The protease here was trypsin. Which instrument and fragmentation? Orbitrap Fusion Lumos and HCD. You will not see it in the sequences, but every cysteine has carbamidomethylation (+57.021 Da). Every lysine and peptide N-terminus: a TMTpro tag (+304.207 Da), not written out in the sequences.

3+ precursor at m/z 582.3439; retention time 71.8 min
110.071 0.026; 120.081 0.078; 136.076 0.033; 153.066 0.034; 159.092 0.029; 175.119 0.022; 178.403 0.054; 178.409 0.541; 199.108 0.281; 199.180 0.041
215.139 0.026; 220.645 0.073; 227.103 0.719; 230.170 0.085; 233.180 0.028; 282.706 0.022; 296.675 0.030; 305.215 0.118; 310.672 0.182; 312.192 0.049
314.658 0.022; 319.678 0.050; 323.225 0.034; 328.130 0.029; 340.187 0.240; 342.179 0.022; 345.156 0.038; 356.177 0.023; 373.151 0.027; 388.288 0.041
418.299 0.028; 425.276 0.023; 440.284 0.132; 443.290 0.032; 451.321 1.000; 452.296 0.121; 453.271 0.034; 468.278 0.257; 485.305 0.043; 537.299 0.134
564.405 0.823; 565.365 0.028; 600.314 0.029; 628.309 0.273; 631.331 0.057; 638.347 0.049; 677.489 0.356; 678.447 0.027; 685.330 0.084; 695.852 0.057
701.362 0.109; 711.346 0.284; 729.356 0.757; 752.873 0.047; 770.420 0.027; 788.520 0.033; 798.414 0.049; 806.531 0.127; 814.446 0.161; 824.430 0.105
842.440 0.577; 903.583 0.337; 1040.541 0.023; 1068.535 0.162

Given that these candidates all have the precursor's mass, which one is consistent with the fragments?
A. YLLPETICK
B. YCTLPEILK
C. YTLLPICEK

(B)
Matched b and y fragment ions: 2 for A, 12 for B and 2 for C.

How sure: very high
Fragment matches: y1 at 451.32, y2 at 564.41, y2^2 at 282.71, y3 at 677.49, y4 at 806.53, y5 at 903.58, y5^2 at 452.30, b1 at 468.28, b2 at 628.31, b3 at 729.36, b4 at 842.44, b6 at 1068.54, y4-H2O at 788.52, y5-H2O^2 at 443.29, b3-H2O at 711.35, b4-H2O at 824.43, a1 at 440.28, a2 at 600.31, a3 at 701.36, a4 at 814.45, a6 at 1040.54, int PE-CO at 199.11, int TL at 215.14, int PE at 227.10, int TLP at 312.19, int LPE at 340.19, int LPEI at 453.27, imm Y at 136.08, whole tag at 305.22